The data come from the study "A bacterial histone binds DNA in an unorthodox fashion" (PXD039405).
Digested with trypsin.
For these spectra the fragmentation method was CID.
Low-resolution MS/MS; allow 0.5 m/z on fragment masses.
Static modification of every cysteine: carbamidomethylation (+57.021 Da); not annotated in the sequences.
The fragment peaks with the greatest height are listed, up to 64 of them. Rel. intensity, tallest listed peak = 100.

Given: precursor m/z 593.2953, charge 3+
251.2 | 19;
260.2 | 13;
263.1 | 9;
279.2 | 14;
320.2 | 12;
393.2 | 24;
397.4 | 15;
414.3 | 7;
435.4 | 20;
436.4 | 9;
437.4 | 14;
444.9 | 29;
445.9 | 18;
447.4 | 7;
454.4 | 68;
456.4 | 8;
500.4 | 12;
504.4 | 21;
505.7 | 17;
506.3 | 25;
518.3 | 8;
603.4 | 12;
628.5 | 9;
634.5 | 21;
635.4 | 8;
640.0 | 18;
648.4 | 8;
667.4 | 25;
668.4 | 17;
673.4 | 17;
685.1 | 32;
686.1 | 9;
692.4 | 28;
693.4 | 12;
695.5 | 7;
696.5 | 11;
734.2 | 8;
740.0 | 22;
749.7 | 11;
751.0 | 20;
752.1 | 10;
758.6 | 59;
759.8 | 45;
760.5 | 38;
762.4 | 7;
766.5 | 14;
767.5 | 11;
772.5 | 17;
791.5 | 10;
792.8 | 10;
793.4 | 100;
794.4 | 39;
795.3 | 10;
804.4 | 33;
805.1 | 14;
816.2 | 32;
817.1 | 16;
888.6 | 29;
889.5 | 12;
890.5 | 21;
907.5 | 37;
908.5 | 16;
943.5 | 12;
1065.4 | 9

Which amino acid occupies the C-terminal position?
The residue is lysine (K).

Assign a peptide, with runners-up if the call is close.
FDFTHNKPVSSEEIK
Est. probability: 99%

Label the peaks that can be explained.
260.2 [y(2)]; 263.1 [b(2)]; 444.9 [y(8)(2+)]; 518.3 [y(4)]; 634.5 [y(11)(2+)]; 648.4 [b(5)]; 685.1 [y(12)(2+)]; 692.4 [y(6)]; 693.4 [y(6) iso1]; 695.5 [b(12)(2+)]; 751.0 [b(13)-H2O(2+)]; 758.6 [y(13)(2+)]; 762.4 [b(6)]; 791.5 [y(7)]; 816.2 [y(14)(2+)]; 888.6 [y(8)]; 889.5 [y(8) iso1]; 890.5 [b(7)]

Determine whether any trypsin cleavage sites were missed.
No missed sites.